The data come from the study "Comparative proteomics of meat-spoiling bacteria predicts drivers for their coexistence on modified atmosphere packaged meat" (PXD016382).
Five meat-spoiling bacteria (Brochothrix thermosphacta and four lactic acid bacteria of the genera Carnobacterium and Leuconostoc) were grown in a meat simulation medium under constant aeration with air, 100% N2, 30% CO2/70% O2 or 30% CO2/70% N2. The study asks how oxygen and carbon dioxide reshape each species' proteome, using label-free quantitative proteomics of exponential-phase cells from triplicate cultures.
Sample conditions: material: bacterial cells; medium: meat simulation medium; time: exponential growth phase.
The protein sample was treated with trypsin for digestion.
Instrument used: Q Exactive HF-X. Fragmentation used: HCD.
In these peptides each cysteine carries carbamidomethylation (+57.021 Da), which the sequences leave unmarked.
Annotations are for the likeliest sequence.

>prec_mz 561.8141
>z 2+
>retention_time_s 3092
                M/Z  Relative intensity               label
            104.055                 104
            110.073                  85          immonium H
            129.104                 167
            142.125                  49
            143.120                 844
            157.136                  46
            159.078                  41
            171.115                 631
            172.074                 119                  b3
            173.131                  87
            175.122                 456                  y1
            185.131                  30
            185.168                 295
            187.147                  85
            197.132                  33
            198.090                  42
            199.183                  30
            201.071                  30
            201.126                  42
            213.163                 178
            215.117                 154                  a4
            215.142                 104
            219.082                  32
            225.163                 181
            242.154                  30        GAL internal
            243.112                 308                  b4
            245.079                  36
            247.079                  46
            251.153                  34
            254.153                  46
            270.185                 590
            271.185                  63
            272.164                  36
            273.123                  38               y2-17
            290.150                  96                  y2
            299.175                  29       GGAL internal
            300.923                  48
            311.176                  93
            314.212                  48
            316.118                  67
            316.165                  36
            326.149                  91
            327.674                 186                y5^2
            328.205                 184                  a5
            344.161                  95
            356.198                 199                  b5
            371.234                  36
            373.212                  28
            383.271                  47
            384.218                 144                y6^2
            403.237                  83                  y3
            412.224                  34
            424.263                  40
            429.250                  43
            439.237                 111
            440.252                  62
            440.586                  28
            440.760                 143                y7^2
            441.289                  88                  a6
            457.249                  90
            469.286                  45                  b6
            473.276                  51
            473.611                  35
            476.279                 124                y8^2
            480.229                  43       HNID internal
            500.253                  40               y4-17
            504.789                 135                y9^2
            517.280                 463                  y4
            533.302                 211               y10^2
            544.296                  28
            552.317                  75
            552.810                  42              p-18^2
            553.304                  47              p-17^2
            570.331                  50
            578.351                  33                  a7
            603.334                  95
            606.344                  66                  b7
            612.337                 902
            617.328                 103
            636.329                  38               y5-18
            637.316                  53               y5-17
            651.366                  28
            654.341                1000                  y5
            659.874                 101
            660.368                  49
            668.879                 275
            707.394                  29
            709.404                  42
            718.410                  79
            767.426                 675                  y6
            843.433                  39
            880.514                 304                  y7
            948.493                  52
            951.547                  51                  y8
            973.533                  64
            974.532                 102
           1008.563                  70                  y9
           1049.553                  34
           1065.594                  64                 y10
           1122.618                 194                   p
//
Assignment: GGGALLHNIDR, high, 99%
Mods: none
Molecular formula: C47H79N17O15
Theoretical neutral mass: 1121.5942 Da
Mass error: +17.3 ppm
Backbone bonds with an ion: 10 of 10
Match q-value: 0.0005
Protein match: Cell shape-determining protein MreB (mreB, A0A1D2KDI7)
Position in protein: 287-297
Precursor neutral mass: 1121.614 Da
Order not shown by the fragments: none